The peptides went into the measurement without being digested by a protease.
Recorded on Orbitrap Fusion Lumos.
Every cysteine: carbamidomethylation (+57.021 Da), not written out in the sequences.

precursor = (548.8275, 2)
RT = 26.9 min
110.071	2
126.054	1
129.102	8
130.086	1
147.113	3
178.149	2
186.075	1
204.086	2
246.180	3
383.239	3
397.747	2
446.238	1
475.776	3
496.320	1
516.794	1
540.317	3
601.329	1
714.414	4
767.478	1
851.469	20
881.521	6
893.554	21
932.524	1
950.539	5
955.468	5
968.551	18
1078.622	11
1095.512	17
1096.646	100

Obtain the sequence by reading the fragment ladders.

Precursor: m/z 548.8275; charge: 2+; neutral mass: 1095.640 Da.

y-ion ladder, read starting at the C-terminus, from H2O plus a proton (19.018):
y1 147.113: +128.095 = K
y2 246.180: +99.067 = V
y3 383.239: +137.059 = H
y4 496.320: +113.081 = L/I
y? 767.478: +271.158 = a gap, not read here
y? 881.521: +114.043 = N
y? 968.551: +87.030 = S
Interval from the last y ion to the full peptide (MH+): 128.10 = K

b series | from N-terminus | start H+ (1.007):
b? 601.329: +600.322 = a gap, not read here
b? 714.414: +113.085 = L/I
b? 851.469: +137.055 = H
b? 950.539: +99.070 = V
End of the b ladder to MH+ - H2O: 128.10 = K

So far the sequence reads KSN[271.158]LHVK, with masses in place of the unread parts. Each L may be isoleucine.

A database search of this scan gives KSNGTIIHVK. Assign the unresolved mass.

- GTI: calculated 271.153, observed 271.158
The whole peptide comes to 1095.640 Da, against 1095.640 measured.

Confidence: confident, 99%
Peak labels: [(110.071, "immonium H"), (129.102, "y1-H2O"), (130.086, "y1-NH3"), (147.113, "y1"), (246.180, "y2"), (383.239, "y3"), (475.776, "b9^2+"), (496.320, "y4"), (540.317, "parent-NH3^2+"), (601.329, "b6"), (714.414, "b7"), (767.478, "y7"), (851.469, "b8"), (881.521, "y8"), (932.524, "b9-H2O"), (950.539, "b9"), (968.551, "y9"), (1096.646, "parent")]